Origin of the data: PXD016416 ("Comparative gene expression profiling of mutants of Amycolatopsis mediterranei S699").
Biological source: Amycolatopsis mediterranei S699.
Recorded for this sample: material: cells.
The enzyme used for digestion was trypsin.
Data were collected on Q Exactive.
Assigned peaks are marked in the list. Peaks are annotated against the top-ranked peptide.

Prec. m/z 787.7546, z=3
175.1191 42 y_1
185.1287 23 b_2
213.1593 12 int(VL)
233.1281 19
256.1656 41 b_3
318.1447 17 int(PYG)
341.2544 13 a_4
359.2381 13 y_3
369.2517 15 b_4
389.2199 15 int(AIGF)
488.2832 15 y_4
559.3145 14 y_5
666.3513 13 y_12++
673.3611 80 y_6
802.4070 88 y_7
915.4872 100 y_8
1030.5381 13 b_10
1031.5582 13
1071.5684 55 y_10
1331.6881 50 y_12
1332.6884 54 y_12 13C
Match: LAAIGFTQVEPYGVLENAEALR
ID confidence: 0.99
Formula: C107H169N27O33 | Calculated monoisotopic mass: 2360.2376 Da | Mass error: +1.8 ppm | Matched intensity: 95% | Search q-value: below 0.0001 | From protein: Xylose isomerase (RAM_29975, A0A9R0P1F3) | Protein positions: 26-47 | Protein's organism: Amycolatopsis mediterranei | Observed mass: 2360.242 Da | Order taken from the database: L1-A2, G5-E10, P11-Y12, G13-V14, A20-L21